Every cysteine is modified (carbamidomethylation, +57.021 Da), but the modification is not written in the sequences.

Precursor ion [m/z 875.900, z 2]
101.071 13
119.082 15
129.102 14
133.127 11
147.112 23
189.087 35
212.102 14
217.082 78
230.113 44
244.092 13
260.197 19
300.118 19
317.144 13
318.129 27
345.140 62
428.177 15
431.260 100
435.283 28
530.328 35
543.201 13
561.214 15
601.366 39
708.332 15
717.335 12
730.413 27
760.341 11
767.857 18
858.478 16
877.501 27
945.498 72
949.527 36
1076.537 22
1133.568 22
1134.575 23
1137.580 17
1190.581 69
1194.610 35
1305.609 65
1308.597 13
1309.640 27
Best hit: SETQN[Deamidated]GGMSQEAVGNIK
Match confidence: very strong
Modifications: deamidation on N5
Theoretical neutral mass: 1749.7839 Da
Intensity explained: 79%
Backbone bonds with an ion: 13 of 16
Protein: ATP-dependent RNA helicase DDX18 (DDX18, Q9NVP1)
Residues: 66-82
Measured neutral mass: 1749.785 Da
Annotated peaks:
* 101.071 = imm(Q)
* 129.102 = y1-18
* 147.112 = y1
* 189.087 = a2
* 212.102 = int TQ-18
* 217.082 = b2
* 230.113 = int TQ
* 244.092 = int QN[Deamidated]
* 260.197 = y2
* 300.118 = b3-18
* 318.129 = b3
* 345.140 = int TQN[Deamidated]
* 428.177 = b4-18
* 431.260 = y4
* 530.328 = y5
* 543.201 = b5-18
* 561.214 = b5
* 601.366 = y6
* 708.332 = y14-18^2+
* 717.335 = y14^2+
* 730.413 = y7
* 767.857 = y15^2+
* 945.498 = y9
* 1076.537 = y10
* 1133.568 = y11
* 1134.575 = y11 isotope
* 1190.581 = y12
* 1305.609 = y13

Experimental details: Origin (species): Homo sapiens. Experimental condition: extract: whole proteome; method: triplex SILAC (light/medium/heavy), basic reversed-phase fractionation, Q Exactive; silac mix: light lenalidomide 1 uM, medium lenalidomide 10 uM, heavy DMSO; fraction: 08. Tandem mass spectra were obtained by HCD.